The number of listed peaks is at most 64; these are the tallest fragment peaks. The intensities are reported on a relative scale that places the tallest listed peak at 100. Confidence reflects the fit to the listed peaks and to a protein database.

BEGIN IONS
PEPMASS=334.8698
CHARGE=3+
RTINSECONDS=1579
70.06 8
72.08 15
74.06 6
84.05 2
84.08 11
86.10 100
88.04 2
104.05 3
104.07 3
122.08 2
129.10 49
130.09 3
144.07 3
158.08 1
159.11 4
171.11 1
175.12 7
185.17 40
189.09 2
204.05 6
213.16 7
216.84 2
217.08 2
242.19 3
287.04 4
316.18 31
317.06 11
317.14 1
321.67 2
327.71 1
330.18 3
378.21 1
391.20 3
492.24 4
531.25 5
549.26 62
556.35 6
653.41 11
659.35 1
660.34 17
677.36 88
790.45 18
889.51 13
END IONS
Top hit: IVIKGTSER, probability 0.99
Monoisotopic mass: 1001.5869 Da
Precursor error: +0.6 ppm
Bonds covered: 7 of 8
Protein: Rap guanine nucleotide exchange factor 2 (RAPGEF2, Q9Y4G8)
Protein positions: 270-278
Species: Homo sapiens
Order taken from the database: S7-E8
Ions assigned: 72.08 (immonium V), 74.06 (immonium T), 84.05 (immonium E-H2O), 84.08 (immonium K-NH3), 86.10 (immonium L/I), 175.12 (y1), 185.17 (a2), 189.09 (internal TS), 213.16 (b2), 217.08 (internal SE), 242.19 (internal IK), 330.18 (y6-H2O++), 391.20 (y3), 492.24 (y4), 531.25 (y5-H2O), 549.26 (y5), 659.35 (y6-H2O), 660.34 (y6-NH3), 677.36 (y6), 790.45 (y7), 889.51 (y8)

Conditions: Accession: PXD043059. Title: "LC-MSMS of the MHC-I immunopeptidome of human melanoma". The sample analysed here came from Homo sapiens. Recorded for this sample: extract: MHC class I immunoprecipitated peptides. No enzymatic digestion preceded the measurement of these peptides. The mass spectrometer used for acquisition was orbitrap.